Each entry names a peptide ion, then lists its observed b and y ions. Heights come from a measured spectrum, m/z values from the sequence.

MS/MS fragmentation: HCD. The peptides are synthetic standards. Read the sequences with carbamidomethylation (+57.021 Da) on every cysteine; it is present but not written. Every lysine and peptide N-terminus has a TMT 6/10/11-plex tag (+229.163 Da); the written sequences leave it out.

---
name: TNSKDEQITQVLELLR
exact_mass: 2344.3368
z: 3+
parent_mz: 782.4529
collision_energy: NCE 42
Mz: [175.119, 288.203, 331.218, 401.287, 445.261, 502.792, 530.330, 532.293, 567.314, 631.343, 643.414, 687.885, 728.904, 738.409, 742.482, 802.438, 851.972, 870.541, 907.533, 908.514, 951.049, 971.588, 973.036, 1004.578, 1008.070, 1084.672, 1086.120, 1133.620, 1212.731, 1261.679, 1341.774, 1374.763, 1456.801]
h: [1.00, 0.12, 0.19, 0.41, 0.20, 0.92, 0.13, 0.07, 0.49, 0.89, 0.20, 0.34, 0.03, 0.25, 0.15, 0.51, 0.22, 0.12, 0.03, 0.07, 0.04, 0.29, 0.06, 0.04, 0.05, 0.12, 0.08, 0.02, 0.10, 0.03, 0.20, 0.02, 0.06]
label: ["y1", "y2", "b1", "y3", "b2", "b5^2", "y4", "b3", "b6^2", "b7^2", "y5", "b8^2", "y12^2", "b9^2", "y6", "b10^2", "b11^2", "y7", "y13^2", "b12^2", "y14^2", "y8", "b13^2", "b5", "y15^2", "y9", "b15^2", "b6", "y10", "b7", "y11", "b8", "y12"]

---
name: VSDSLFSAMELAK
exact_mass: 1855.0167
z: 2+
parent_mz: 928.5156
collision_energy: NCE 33
Mz: [329.239, 376.276, 416.271, 446.262, 447.313, 531.298, 560.397, 618.330, 689.440, 731.414, 820.480, 878.482, 891.517, 965.514, 978.549, 1036.551, 1125.618, 1167.592, 1238.702, 1296.634, 1325.734, 1409.718, 1440.761, 1480.755, 1527.793]
h: [0.57, 0.73, 0.17, 0.07, 0.45, 1.00, 0.38, 0.27, 0.24, 0.36, 0.25, 0.34, 0.21, 0.17, 0.36, 0.17, 0.27, 0.12, 0.07, 0.22, 0.30, 0.11, 0.03, 0.10, 0.17]
label: ["b1", "y1", "b2", "y6^2", "y2", "b3", "y3", "b4", "y4", "b5", "y5", "b6", "y6", "b7", "y7", "b8", "y8", "b9", "y9", "b10", "y10", "b11", "y11", "b12", "y12"]

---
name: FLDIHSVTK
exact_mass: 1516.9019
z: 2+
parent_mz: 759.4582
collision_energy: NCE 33
Mz: [376.276, 377.239, 400.745, 477.323, 490.323, 576.392, 605.350, 663.424, 718.434, 800.483, 855.493, 913.567, 942.525, 1028.594, 1041.593, 1141.678, 1142.641]
h: [0.62, 0.32, 0.05, 0.32, 0.24, 0.19, 1.00, 0.46, 0.39, 0.45, 0.22, 0.40, 0.13, 0.15, 0.10, 0.14, 0.07]
label: ["y1", "b1", "y5^2", "y2", "b2", "y3", "b3", "y4", "b4", "y5", "b5", "y6", "b6", "y7", "b7", "y8", "b8"]

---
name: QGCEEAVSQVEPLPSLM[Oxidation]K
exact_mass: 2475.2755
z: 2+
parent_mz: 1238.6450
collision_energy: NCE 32
Mz: [358.229, 376.276, 415.250, 523.311, 575.281, 636.395, 704.323, 723.427, 820.480, 833.366, 904.403, 933.564, 1003.472, 1030.617, 1090.504, 1159.659, 1218.562, 1258.728, 1317.631, 1386.786, 1446.673, 1473.818, 1656.810]
h: [0.37, 0.50, 0.08, 0.24, 0.12, 0.07, 0.27, 0.05, 1.00, 0.50, 0.69, 0.05, 0.98, 0.66, 0.27, 0.23, 0.33, 0.12, 0.42, 0.06, 0.50, 0.12, 0.13]
label: ["b1", "y1", "b2", "y2", "b3", "y3", "b4", "y4", "y5", "b5", "b6", "y6", "b7", "y7", "b8", "y8", "b9", "y9", "b10", "y10", "b11", "y11", "b13"]

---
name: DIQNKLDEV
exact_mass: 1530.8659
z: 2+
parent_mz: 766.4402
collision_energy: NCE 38
Mz: [345.197, 458.281, 529.324, 585.866, 586.340, 643.379, 700.383, 707.901, 832.498, 946.541, 1074.599, 1187.683]
h: [0.40, 0.15, 0.32, 0.18, 0.20, 1.00, 0.14, 0.22, 0.06, 0.08, 0.06, 0.08]
label: ["b1", "b2", "b5^2", "b6^2", "b3", "b7^2", "b4", "b8^2", "y5", "y6", "y7", "y8"]

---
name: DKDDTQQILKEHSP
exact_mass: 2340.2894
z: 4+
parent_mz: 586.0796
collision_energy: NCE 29
Mz: [116.071, 203.103, 340.162, 345.197, 409.245, 413.735, 466.758, 469.204, 470.277, 517.282, 526.819, 581.311, 590.848, 625.038, 645.341, 668.052, 701.883, 705.401, 713.739, 742.749, 758.425, 762.915, 826.462, 939.546]
h: [0.17, 0.30, 0.08, 0.06, 0.21, 0.02, 0.30, 0.04, 0.03, 0.15, 0.02, 0.66, 0.01, 0.53, 0.59, 1.00, 0.25, 0.09, 0.41, 0.09, 0.05, 0.02, 0.07, 0.06]
label: ["y1", "y2", "y3", "b1", "b3^2", "y5^2", "b4^2", "y4", "y6^2", "b5^2", "y7^2", "b6^2", "y8^2", "b10^3", "b7^2", "b11^3", "b8^2", "y10^2", "b12^3", "b13^3", "b9^2", "y11^2", "y5", "y6"]

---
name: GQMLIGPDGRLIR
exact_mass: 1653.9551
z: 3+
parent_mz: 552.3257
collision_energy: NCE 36
Mz: [175.119, 288.203, 307.708, 401.287, 413.748, 415.250, 442.259, 546.291, 555.343, 614.410, 627.845, 659.375, 684.387, 684.893, 729.437, 740.929, 772.459, 829.480, 1041.560]
h: [0.29, 0.04, 1.00, 0.06, 0.07, 0.28, 0.08, 0.45, 0.04, 0.09, 0.07, 0.44, 0.09, 0.05, 0.04, 0.14, 0.15, 0.08, 0.13]
label: ["y1", "y2", "y5^2", "y3", "y7^2", "b2", "y8^2", "b3", "y10^2", "y5", "b10^2", "b4", "b11^2", "y12^2", "y6", "b12^2", "b5", "b6", "b8"]

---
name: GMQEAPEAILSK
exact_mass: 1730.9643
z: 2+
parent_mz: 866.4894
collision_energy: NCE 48
Mz: [287.192, 376.276, 418.232, 463.308, 546.291, 576.392, 675.333, 689.476, 746.370, 760.513, 843.423, 889.556, 972.466, 986.608, 1043.503, 1156.587]
h: [1.00, 0.36, 0.79, 0.39, 0.82, 0.24, 0.96, 0.06, 0.41, 0.05, 0.03, 0.01, 0.16, 0.06, 0.08, 0.01]
label: ["b1", "y1", "b2", "y2", "b3", "y3", "b4", "y4", "b5", "y5", "b6", "y6", "b7", "y7", "b8", "b9"]

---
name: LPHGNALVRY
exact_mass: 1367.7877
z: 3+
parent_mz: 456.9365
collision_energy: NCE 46
Mz: [289.187, 317.697, 338.182, 343.254, 374.719, 410.237, 437.251, 440.307, 550.335, 577.366, 621.372, 735.415, 792.436]
h: [0.08, 0.04, 0.03, 1.00, 0.07, 0.03, 0.04, 0.19, 0.03, 0.01, 0.03, 0.02, 0.06]
label: ["b3^2", "b4^2", "y2", "b1", "b5^2", "b6^2", "y3", "b2", "y4", "b3", "y5", "y6", "y7"]

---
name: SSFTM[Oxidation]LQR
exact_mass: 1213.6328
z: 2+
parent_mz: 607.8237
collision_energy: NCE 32
Mz: [175.119, 317.202, 404.234, 416.262, 551.303, 652.350, 799.386, 898.445, 912.470, 1040.528]
h: [1.00, 0.25, 0.08, 0.08, 0.17, 0.33, 0.42, 0.08, 0.17, 0.17]
label: ["y1", "b1", "b2", "y3", "b3", "b4", "b5", "y7", "b6", "b7"]

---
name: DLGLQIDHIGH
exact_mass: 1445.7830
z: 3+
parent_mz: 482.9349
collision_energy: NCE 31
Mz: [156.077, 213.098, 232.124, 289.638, 326.182, 345.197, 346.180, 410.209, 458.281, 463.241, 466.751, 515.303, 561.311, 578.268, 617.853, 628.387, 646.364, 691.352, 756.445, 819.411, 869.529, 984.556]
h: [0.24, 0.15, 0.10, 0.08, 0.14, 0.06, 0.11, 0.05, 0.08, 0.16, 0.02, 1.00, 0.11, 0.32, 0.02, 0.56, 0.10, 0.27, 0.29, 0.05, 0.02, 0.06]
label: ["y1", "y2", "y4^2", "y5^2", "y3", "b1", "y6^2", "y7^2", "b2", "y4", "y8^2", "b3", "b8^2", "y5", "b9^2", "b4", "b10^2", "y6", "b5", "y7", "b6", "b7"]